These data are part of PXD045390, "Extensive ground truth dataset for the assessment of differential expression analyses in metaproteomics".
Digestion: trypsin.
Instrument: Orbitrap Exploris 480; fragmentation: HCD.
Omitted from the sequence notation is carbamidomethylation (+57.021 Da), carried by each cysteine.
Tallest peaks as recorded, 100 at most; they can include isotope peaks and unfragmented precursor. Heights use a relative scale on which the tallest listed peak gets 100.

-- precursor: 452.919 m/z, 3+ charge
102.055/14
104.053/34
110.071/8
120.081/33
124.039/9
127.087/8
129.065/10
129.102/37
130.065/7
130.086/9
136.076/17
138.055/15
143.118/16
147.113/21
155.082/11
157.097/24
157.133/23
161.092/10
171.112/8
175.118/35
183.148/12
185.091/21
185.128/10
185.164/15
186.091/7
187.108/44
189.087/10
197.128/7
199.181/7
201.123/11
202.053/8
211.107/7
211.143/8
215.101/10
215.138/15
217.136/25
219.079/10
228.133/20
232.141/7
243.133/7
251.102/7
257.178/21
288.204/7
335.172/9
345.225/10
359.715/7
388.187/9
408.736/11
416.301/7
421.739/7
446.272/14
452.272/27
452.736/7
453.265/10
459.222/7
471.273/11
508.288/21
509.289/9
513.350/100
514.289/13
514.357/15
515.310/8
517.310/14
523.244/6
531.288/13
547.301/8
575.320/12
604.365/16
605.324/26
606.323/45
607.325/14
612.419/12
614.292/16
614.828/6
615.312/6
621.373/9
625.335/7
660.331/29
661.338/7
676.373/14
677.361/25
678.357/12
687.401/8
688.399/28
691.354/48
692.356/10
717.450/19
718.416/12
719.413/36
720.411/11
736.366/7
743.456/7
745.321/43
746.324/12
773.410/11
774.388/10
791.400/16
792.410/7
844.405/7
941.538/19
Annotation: 104.053 = imm. M; 157.097 = b3^2+; 175.118 = y1; 257.178 = y4^2+; 416.301 = y3; 513.350 = y4; 514.357 = y4 13C; 606.323 = y10-NH3^2+; 612.419 = y5; 614.292 = b5; 614.828 = y10^2+; 743.456 = y6; 844.405 = b7
ID: KPSDWMVPLKR [99%]
Elemental formula: C62H101N17O15S
Bonds covered: 7 of 10
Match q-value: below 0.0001
Neutral mass: 1355.735 Da
Order not shown by the fragments: P2-S3, D4-W5, L9-K10